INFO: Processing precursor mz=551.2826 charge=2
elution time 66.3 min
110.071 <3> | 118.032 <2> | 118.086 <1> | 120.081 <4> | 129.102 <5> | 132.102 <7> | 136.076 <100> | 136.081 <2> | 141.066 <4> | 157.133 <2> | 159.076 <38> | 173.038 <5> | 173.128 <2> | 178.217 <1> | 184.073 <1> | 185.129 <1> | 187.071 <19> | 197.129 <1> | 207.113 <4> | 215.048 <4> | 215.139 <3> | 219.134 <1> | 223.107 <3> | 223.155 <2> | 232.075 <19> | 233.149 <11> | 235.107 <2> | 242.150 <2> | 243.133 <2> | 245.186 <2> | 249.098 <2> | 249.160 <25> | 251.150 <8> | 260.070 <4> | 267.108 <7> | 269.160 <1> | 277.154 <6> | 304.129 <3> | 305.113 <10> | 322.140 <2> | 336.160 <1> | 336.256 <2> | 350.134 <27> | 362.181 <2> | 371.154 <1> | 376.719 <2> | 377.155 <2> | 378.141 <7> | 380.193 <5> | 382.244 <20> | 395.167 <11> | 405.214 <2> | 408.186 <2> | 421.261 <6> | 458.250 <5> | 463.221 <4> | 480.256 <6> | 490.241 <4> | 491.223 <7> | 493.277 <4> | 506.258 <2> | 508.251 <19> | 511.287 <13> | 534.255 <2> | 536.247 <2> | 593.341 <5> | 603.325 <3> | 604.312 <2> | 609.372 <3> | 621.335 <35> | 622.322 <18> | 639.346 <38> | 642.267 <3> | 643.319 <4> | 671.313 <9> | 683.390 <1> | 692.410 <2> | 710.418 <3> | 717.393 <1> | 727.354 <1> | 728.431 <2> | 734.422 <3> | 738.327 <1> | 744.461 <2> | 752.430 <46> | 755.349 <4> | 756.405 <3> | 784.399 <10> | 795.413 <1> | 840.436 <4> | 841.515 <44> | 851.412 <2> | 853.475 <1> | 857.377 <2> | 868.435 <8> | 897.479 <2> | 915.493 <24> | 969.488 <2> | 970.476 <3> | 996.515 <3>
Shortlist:
  DAYIQEHLL - 99%
Modified residues: none; Error: +0.4 ppm; Intensity explained: 66%; Backbone bonds with an ion: 7 of 8; Source protein: Influenza virus NS1A-binding protein (IVNS1ABP, Q9Y6Y0); Protein positions: 154-162; Precursor neutral mass: 1100.551 Da; Residues the ladder does not order: D1-A2
Ions assigned: y1+ 132.102, y2+ 245.186, y3+ 382.244, y4+ 511.287, y5+ 639.346, y6+ 752.430, y6++ 376.719, y7+ 915.493, y7++ 458.250, b2+ 187.071, b3+ 350.134, b4+ 463.221, b7+ 857.377, y4-H2O+ 493.277, y5-H2O+ 621.335, y5-NH3+ 622.322, y6-H2O+ 734.422, y7-H2O+ 897.479, a2+ 159.076, a3+ 322.140, int. AY-CO 207.113, int. HL-CO 223.155, int. AY 235.107, int. IQ 242.150, int. EH-H2O 249.098, int. YI-CO 249.160, int. HL 251.150, int. EH 267.108, int. YI 277.154, int. EHL-H2O 362.181, int. QEH-H2O 377.155, int. EHL 380.193, int. QEH 395.167, int. YIQ 405.214, int. IQEH 508.251, int. YIQE 534.255, immonium H 110.071, immonium Y 136.076

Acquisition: The sample is from Homo sapiens. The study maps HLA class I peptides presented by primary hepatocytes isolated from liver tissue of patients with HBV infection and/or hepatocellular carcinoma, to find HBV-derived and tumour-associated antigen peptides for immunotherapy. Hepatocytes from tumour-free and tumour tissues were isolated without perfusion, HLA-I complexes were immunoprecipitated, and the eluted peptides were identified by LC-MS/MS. Conditions of this sample: extract: HLA-I bound peptides (immunoprecipitation). Undigested sample; no protease applied. Acquisition: HCD on Orbitrap Fusion Lumos.